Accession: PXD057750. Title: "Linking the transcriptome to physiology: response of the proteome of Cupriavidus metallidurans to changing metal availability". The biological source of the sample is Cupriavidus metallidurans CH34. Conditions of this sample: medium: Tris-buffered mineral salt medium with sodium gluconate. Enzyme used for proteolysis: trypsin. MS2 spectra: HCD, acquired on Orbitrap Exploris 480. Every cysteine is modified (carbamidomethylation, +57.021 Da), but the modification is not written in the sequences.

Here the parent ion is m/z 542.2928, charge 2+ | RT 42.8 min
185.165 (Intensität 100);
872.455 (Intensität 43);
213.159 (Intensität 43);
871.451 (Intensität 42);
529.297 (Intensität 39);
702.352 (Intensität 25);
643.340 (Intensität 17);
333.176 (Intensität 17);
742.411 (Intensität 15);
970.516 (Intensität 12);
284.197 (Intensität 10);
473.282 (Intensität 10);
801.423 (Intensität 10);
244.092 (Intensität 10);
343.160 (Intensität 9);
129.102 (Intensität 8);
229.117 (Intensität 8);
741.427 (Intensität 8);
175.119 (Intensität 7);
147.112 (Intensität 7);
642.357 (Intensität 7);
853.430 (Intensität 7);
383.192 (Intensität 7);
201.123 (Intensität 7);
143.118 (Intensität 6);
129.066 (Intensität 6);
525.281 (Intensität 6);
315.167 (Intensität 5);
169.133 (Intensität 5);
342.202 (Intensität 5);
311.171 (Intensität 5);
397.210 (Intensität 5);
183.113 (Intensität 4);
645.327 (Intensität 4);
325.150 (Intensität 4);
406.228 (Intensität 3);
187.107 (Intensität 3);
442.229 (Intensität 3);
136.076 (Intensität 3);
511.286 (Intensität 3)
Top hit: GADVVVHSATK
Probability: 90%
PTMs: none; Molecular formula: C46H78N14O16; Calculated monoisotopic mass: 1082.5720 Da; Precursor error: -0.9 ppm; Species: Cupriavidus metallidurans; Neutral mass: 1082.571 Da; Cleavage: one end was not made by the enzyme; Stretches of unproven order: G1-A2, V6-H7, A9-T10
Annotation: 147.112 [y1]; 406.228 [y4]; 642.357 [y6]; 741.427 [y7]; 129.066 [b2]; 244.092 [b3]; 343.160 [b4]; 442.229 [b5]; 383.192 [b8++]; 129.102 [y1-H2O]; 525.281 [y5-H2O]; 325.150 [b4-H2O]; 315.167 [a4]